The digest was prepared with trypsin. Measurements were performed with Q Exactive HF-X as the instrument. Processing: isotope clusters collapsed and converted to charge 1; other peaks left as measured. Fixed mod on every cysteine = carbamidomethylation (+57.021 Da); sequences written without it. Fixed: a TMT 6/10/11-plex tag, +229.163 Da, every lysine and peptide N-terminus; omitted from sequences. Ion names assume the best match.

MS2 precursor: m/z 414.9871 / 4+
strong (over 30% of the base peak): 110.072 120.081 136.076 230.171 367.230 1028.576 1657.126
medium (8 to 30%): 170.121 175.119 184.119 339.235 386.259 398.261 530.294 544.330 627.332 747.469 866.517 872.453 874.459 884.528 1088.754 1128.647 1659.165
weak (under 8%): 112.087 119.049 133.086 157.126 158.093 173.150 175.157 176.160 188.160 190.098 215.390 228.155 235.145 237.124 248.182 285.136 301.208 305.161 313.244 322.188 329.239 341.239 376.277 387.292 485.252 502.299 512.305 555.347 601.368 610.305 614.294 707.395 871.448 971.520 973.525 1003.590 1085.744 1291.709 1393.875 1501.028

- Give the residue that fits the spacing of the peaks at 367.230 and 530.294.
  The match is tyrosine (Y): gap 163.064, residue mass 163.063.

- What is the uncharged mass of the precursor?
  First m/z − 1.00728, then × 4: 1655.919 Da.

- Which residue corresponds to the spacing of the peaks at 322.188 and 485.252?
  That is a gap of 163.064, so it matches tyrosine (Y) (residue mass 163.063).

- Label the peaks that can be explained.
  175.119 y1 +R; 322.188 y2 +F; 485.252 y3 +Y; 614.294 y4 +E; 1028.576 y6 +GK; 367.230 b1 +H; 184.119 b1 2+; 530.294 b2 +Y; 158.093 y1-NH3; 305.161 y2-NH3; 339.235 a1; 502.299 a2; 601.368 a3; 544.330 int. GKE; 707.395 int. GKEY; 110.072 immonium H; 112.087 immonium R-NH3; 120.081 immonium F; 136.076 immonium Y; 230.171 tag ion

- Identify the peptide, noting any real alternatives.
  {"HYVGKEYFR": "very high"}

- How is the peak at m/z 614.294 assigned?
  You are looking at y4 at m/z 614.294, which corresponds to the last 4 residues (EYFR), charge 1+.

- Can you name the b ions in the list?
  b1 and b2.